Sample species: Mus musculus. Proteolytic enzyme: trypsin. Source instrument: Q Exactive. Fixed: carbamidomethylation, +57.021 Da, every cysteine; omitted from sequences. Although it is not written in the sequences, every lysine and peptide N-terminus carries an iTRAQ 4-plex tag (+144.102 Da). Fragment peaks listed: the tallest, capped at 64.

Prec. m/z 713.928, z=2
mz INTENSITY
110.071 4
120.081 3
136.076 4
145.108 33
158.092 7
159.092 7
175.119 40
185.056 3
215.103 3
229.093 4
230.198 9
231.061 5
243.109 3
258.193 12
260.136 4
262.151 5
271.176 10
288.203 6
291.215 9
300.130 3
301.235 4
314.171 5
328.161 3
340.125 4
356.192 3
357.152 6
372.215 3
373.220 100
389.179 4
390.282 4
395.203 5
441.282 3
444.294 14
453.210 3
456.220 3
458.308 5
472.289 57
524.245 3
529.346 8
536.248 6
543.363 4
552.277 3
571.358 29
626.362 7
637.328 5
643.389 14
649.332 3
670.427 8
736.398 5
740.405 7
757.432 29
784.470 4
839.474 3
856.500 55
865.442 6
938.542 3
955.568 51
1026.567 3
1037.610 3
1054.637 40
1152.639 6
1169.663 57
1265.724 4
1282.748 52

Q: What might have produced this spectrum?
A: IDVVVNNAGILR - 99%

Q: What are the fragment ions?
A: 175.119 -> y1, 288.203 -> y2, 458.308 -> y4, 529.346 -> y5, 643.389 -> y6, 757.432 -> y7, 856.500 -> y8, 955.568 -> y9, 1054.637 -> y10, 1169.663 -> y11, 258.193 -> b1, 373.220 -> b2, 472.289 -> b3, 571.358 -> b4, 670.427 -> b5, 784.470 -> b6, 1026.567 -> b9, 158.092 -> y1-NH3, 271.176 -> y2-NH3, 441.282 -> y4-NH3, 626.362 -> y6-NH3, 740.405 -> y7-NH3, 839.474 -> y8-NH3, 938.542 -> y9-NH3, 1037.610 -> y10-NH3, 1152.639 -> y11-NH3, 230.198 -> a1, 444.294 -> a3, 543.363 -> a4, 215.103 -> int DV, 229.093 -> int NN, 243.109 -> int NAG, 300.130 -> int NNA, 314.171 -> int DVV, 328.161 -> int VNN, 356.192 -> int NAGI, 357.152 -> int NNAG, 145.108 -> intact tag